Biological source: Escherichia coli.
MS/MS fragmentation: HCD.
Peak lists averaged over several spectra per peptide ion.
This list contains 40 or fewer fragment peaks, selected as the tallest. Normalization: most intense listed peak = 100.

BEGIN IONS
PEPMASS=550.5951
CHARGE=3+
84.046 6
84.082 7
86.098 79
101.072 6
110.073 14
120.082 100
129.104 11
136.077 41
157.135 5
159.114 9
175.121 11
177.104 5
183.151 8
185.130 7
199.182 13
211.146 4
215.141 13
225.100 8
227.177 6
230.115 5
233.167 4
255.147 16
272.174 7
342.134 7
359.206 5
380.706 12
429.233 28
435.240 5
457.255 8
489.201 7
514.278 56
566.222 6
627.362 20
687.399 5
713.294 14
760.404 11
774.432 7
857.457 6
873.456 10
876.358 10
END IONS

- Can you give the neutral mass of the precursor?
  Evaluating 3 × (m/z − 1.00728) gives 1648.763 Da.

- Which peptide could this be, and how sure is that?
  SHPDEFYFLGGQPR, 99%

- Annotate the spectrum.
  84.046 immonium E-H2O | 86.098 immonium L/I | 101.072 immonium Q | 110.073 immonium H | 120.082 immonium F | 136.077 immonium Y | 175.121 y1 | 225.100 b2 | 255.147 y2-NH3 | 272.174 y2 | 342.134 int(PDE) | 457.255 y4 | 489.201 int(PDEF) | 514.278 y5 | 566.222 b5 | 627.362 y6 | 713.294 b6 | 774.432 y7 | 876.358 b7

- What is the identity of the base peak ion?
  What appears at m/z 120.082 is immonium F, namely the immonium ion of phenylalanine.

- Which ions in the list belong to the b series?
  b2, b5, b6 and b7.